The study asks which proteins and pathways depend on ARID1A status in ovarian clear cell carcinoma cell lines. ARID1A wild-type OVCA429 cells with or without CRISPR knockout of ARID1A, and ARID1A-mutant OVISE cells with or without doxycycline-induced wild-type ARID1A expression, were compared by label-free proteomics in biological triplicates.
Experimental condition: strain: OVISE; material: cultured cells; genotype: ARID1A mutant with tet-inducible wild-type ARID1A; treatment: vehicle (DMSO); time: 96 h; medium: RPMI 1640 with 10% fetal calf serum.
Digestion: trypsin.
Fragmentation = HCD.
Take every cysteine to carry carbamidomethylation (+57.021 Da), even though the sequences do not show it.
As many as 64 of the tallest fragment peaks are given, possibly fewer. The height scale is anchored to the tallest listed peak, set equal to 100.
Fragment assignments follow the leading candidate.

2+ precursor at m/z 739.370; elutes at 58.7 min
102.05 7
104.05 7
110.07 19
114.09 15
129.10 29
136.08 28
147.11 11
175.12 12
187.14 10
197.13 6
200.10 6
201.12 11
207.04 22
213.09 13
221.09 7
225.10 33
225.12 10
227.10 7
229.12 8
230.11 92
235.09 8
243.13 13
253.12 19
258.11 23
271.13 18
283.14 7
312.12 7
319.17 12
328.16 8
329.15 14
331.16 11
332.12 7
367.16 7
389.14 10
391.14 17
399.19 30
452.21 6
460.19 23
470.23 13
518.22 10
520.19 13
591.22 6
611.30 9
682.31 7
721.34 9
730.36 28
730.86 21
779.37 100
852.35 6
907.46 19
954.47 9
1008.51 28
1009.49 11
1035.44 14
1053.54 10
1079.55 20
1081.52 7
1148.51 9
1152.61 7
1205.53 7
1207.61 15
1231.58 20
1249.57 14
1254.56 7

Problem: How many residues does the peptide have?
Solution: Its length is 13 residues.

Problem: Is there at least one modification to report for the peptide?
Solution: Yes, modified as follows: acetylation on the N-terminus.

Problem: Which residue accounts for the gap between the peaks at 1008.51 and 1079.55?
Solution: Difference 71.04, in line with alanine (A) (residue mass 71.04).

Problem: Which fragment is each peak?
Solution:
y1+ +R: 175.12
y3+ +SG: 319.17
y6+ +SFE: 682.31
y7+ +P: 779.37
y8+ +K: 907.46
y9+ +T: 1008.51
y10+ +A: 1079.55
y11+ +Q: 1207.61
b2+ +(ac)-VE: 271.13
b3+ +Q: 399.19
b4+ +A: 470.23
b2-H2O+: 253.12
b4-H2O+: 452.21
a1+: 114.09
a2+: 243.13
precursor-H2O++: 730.36
precursor-NH3++: 730.86
internal EQA: 329.15
Imm-E: 102.05

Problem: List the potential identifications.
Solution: (ac)-VEQATKPSFESGR
Estimated confidence: 99%
Alternatives: -

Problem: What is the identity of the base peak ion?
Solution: The m/z 779.37 peak is y7+, meaning the last 7 residues (PSFESGR), charge 1+.

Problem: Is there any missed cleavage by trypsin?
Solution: No site was missed.

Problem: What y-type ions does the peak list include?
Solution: y1, y3, y6, y7, y8, y9, y10 and y11.

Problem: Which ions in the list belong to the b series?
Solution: b2, b3 and b4.